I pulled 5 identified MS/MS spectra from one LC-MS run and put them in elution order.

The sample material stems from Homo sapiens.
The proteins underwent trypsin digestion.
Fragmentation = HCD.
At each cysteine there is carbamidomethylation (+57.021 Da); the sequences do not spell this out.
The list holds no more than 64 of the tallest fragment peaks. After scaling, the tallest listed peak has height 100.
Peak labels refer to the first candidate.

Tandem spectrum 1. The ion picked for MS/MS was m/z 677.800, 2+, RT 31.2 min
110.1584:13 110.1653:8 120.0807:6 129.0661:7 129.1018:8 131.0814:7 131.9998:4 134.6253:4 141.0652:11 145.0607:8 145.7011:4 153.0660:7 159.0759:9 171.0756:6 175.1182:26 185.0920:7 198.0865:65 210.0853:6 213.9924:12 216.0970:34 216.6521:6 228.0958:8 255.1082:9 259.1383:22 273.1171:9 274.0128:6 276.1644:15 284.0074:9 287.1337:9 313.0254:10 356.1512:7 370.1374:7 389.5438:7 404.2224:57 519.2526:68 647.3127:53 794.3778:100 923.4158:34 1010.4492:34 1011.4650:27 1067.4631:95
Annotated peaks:
- 175.1182: y1
- 276.1644: y2
- 404.2224: y3
- 519.2526: y4
- 647.3127: y5
- 794.3778: y6
- 923.4158: y7
- 1010.4492: y8
- 1067.4631: y9
- 159.0759: b2
- 216.0970: b3
- 287.1337: b4
- 259.1383: y2-NH3
- 141.0652: b2-H2O
- 198.0865: b3-H2O
- 131.0814: a2
- 129.0661: int GA
- 145.0607: int SG
- 273.1171: int SGAG
- 120.0807: immonium F
Possible peptides:
#1 ASGAGSEFQDQTR at M+1, probability 90%

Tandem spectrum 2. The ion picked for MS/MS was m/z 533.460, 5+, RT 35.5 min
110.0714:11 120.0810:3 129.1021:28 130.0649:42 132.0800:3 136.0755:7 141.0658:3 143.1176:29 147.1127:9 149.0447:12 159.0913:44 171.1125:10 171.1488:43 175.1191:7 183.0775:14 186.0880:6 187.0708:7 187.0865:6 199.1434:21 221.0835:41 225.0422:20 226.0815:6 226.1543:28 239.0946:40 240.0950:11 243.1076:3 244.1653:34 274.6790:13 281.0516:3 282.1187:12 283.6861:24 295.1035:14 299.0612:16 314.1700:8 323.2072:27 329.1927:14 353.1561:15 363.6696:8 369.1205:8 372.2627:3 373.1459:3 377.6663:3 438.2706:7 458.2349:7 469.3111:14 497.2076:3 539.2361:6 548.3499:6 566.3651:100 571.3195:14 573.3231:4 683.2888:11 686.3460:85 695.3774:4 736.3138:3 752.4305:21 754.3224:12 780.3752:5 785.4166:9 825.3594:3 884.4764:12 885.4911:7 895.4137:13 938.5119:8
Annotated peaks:
- 147.1127: y1
- 244.1653: y2
- 372.2627: y3
- 469.3111: y4
- 566.3651: y5
- 283.6861: y5²⁺
- 752.4305: y7
- 938.5119: y8
- 282.1187: b3
- 353.1561: b4
- 539.2361: b5
- 683.2888: b7
- 754.3224: b8
- 377.6663: b8²⁺
- 825.3594: b9
- 129.1021: y1-H2O
- 226.1543: y2-H2O
- 736.3138: b8-H2O
- 323.2072: int PPK
- 110.0714: immonium H
- 159.0913: immonium W
Possible peptides:
#1 SGHAWSGAANQEDKSPTWGEPPKPK at M+1, probability 90%

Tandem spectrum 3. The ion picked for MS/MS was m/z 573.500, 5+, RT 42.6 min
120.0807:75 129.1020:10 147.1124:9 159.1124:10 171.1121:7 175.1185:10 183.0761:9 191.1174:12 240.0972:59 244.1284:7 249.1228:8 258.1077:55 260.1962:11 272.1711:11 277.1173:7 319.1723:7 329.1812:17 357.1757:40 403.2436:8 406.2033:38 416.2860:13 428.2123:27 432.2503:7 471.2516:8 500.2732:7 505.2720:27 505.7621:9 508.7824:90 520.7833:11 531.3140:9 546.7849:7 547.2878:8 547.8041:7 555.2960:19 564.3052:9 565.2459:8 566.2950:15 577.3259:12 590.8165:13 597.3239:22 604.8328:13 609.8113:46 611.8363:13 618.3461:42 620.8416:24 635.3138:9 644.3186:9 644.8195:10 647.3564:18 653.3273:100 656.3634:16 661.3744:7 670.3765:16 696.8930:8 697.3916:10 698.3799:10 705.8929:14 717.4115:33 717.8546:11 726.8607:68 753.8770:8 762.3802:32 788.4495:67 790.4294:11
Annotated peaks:
- 175.1185: y1
- 319.1723: y3
- 406.2033: y4
- 505.2720: y5
- 508.7824: y9²⁺
- 566.2950: y10²⁺
- 609.8113: y11²⁺
- 653.3273: y12²⁺
- 726.8607: y13²⁺
- 762.3802: y14²⁺
- 403.2436: b3
- 597.3239: b5
- 471.2516: b8²⁺
- 520.7833: b9²⁺
- 577.3259: b10²⁺
- 620.8416: b11²⁺
- 670.3765: b12²⁺
- 705.8929: b13²⁺
- 500.2732: y9-NH3²⁺
- 644.3186: y12-H2O²⁺
- 644.8195: y12-NH3²⁺
- 717.8546: y13-H2O²⁺
- 611.8363: b11-H2O²⁺
- 661.3744: b12-H2O²⁺
- 696.8930: b13-H2O²⁺
- 171.1121: int VA
- 244.1284: int KD
- 120.0807: immonium F
- 697.3916: b13-H2O²⁺ 13C
Possible peptides:
#1 RFVGHTKDVLSVAFSSDNRQIVSGSR at M+1, probability 90%

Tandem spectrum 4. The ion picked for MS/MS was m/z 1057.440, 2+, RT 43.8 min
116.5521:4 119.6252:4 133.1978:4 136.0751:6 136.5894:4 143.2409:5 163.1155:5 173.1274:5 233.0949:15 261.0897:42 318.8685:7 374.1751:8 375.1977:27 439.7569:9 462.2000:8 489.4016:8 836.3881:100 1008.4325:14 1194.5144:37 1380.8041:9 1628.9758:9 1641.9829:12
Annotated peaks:
- 375.1977: y3
- 836.3881: y7
- 1008.4325: y9
- 1194.5144: y10
- 261.0897: b2
- 374.1751: b3
- 233.0949: a2
- 462.2000: int PSNY
- 136.0751: immonium Y
Possible peptides:
#1 MEIDDGTSAWGDPSNYNNK, probability 90%

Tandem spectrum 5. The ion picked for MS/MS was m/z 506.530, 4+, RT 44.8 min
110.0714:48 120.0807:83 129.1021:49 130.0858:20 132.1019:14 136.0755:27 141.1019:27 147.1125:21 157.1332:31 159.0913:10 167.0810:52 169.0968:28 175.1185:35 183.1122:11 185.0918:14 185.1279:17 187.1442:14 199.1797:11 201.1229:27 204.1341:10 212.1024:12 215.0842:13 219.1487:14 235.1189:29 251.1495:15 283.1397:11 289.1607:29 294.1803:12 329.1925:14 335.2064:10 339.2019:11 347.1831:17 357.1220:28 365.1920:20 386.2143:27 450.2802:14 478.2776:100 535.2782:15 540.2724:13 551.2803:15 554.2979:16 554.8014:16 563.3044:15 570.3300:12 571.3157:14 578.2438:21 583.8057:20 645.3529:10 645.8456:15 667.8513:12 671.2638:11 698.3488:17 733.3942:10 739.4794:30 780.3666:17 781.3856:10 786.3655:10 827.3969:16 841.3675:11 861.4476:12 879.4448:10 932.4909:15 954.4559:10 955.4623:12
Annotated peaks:
- 175.1185: y1
- 289.1607: y2
- 386.2143: y3
- 570.3300: y5
- 733.3942: y6
- 861.4476: y7
- 932.4909: y8
- 535.2782: y9²⁺
- 583.8057: y10²⁺
- 667.8513: y12²⁺
- 251.1495: b2
- 365.1920: b3
- 478.2776: b4
- 645.3529: b12²⁺
- 347.1831: b3-H2O
- 450.2802: a4
- 110.0714: immonium H
- 136.0755: immonium Y
Possible peptides:
#1 HINLPLPAPHAQYAIPNR at M+1, probability 90%